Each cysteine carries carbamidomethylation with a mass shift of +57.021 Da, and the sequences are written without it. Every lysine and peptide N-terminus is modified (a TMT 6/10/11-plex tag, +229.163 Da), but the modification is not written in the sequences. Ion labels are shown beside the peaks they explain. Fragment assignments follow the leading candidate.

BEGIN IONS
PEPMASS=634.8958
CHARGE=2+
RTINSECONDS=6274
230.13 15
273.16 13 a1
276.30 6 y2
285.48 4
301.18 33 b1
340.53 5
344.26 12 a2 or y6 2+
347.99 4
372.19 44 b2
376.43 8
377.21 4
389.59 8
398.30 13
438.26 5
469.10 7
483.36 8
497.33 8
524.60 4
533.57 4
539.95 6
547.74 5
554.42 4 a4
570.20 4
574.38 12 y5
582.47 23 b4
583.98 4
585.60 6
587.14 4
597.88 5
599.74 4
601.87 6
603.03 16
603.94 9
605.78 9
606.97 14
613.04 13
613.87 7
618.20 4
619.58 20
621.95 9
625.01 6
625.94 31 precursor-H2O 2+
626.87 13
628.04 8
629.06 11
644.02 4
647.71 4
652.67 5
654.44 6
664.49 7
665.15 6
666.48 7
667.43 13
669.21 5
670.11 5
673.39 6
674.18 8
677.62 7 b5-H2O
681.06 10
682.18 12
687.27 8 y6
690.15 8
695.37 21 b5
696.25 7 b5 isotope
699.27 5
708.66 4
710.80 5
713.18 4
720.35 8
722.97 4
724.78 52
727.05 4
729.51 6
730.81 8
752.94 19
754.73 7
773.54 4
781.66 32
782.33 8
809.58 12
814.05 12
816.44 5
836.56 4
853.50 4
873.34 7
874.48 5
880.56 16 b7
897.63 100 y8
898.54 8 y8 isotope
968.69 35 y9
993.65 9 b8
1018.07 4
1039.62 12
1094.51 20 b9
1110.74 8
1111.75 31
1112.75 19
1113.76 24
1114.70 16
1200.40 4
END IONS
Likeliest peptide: AAPLIGQLTR (prob. 0.99)
PTMs: only the fixed ones
Precursor error: -3.5 ppm
Explained intensity: 36%
Backbone bonds with an ion: 7 of 9
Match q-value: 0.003
Organism: Homo sapiens
Termini: one end was not made by the enzyme
Residues the ladder does not order: P3-L4, G6-Q7

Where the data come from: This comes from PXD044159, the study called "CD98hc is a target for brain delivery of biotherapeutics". Origin (species): Homo sapiens. The protein sample was treated with trypsin for digestion. The measurements used Orbitrap Fusion as the mass spectrometer and CID for fragmentation. Fragment tolerance: 0.5 m/z.